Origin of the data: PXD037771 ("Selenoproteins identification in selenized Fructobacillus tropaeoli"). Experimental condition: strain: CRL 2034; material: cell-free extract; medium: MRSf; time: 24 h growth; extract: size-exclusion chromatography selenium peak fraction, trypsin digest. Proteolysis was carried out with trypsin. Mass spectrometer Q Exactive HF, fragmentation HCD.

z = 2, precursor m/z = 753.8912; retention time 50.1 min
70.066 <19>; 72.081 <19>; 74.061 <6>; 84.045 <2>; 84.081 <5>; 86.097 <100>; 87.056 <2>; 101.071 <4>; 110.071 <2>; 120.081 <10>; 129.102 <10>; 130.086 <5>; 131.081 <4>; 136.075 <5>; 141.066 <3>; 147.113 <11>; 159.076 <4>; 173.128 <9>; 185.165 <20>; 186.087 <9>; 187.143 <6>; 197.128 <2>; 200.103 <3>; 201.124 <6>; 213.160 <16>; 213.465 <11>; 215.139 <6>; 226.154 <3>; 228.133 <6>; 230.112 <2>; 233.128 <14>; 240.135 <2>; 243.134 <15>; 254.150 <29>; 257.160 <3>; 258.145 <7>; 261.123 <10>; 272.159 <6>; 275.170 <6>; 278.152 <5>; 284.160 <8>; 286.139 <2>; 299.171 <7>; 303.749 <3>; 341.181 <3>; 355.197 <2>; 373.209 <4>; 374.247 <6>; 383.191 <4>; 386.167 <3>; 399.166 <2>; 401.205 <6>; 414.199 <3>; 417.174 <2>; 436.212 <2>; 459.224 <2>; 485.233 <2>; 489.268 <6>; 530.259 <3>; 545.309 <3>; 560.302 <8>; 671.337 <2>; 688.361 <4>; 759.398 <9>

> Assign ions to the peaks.
ion	m/z
y1 +K	147.113
y2 +Q	275.170
y4 +DV	489.268
y5 +A	560.302
y6 +Q	688.361
y7 +A	759.398
b2 +GT	159.076
b3 +L	272.159
b4 +E	401.205
y1-H2O	129.102
y1-NH3	130.086
y2-H2O	257.160
y2-NH3	258.145
y6-NH3	671.337
b2-H2O	141.066
b3-H2O	254.150
b4-H2O	383.191
b5-H2O	530.259
a2	131.081
a4	373.209
internal SI-CO	173.128
internal TL-CO	187.143
internal TL-H2O	197.128
internal AQ	200.103
internal SI	201.124
internal TL	215.139
internal VQ	228.133
internal LE	243.134
internal ADV	286.139
internal AQAD	386.167
internal QADV	414.199
imm. V	72.081
imm. T	74.061
imm. E-H2O	84.045
imm. K-NH3	84.081
imm. L/I	86.097
imm. Q	101.071
imm. F	120.081

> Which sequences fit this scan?
  GTLEFSIAQADVQK	very strong, 99%

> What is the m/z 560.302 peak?
It is y5 at m/z 560.302: the last 5 residues (ADVQK), charge 1+.

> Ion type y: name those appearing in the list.
y1, y2, y4, y5, y6 and y7.

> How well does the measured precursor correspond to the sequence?
The expected m/z is 753.8936, making the error -3.1 ppm.

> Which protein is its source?
Trigger factor (tig, A0A3F3GZ32), residues 13 to 26.